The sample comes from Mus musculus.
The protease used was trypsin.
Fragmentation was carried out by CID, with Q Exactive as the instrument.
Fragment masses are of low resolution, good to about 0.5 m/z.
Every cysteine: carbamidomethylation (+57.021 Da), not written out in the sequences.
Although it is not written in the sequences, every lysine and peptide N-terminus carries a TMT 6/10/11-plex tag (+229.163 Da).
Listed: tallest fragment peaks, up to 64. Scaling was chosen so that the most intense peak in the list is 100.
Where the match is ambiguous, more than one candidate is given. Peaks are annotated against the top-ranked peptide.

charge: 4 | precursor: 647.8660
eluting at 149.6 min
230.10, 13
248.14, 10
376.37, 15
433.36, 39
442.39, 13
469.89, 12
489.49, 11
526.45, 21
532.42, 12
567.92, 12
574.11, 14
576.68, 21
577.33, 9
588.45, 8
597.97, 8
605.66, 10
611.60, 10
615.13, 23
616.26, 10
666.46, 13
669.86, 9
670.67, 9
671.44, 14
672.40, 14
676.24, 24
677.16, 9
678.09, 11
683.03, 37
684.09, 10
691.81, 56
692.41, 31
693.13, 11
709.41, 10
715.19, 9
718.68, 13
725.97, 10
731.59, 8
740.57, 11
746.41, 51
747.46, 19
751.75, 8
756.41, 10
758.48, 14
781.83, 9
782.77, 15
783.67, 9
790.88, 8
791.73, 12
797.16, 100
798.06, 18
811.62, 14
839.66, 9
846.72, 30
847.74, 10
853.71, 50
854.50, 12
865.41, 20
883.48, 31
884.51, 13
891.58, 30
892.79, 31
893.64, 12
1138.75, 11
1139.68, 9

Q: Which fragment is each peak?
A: 746.41 -> y7; 883.48 -> y8 +H; 442.39 -> y8^2; 469.89 -> b4^2; 526.45 -> b5^2 +L; 691.81 -> b8^2 +TET; 740.57 -> b9^2 +P; 797.16 -> b10^2 +L; 853.71 -> b11^2 +L; 865.41 -> y8-18; 731.59 -> b9-18^2; 747.46 -> y7 13C; 884.51 -> y8 13C

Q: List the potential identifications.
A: SKYTLTETPLLHTAQEAAR (prob. 99%)

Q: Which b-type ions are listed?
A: b4, b5, b8, b9, b10 and b11.

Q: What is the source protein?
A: Nebulin (Neb, A0A571BF58), residues 4913 to 4931.

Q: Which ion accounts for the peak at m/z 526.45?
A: At m/z 526.45: b5^2, corresponding to the first 5 residues (SKYTL), charge 2+.

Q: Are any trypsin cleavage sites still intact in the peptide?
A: Cleavage did not occur after K2; the total is 1.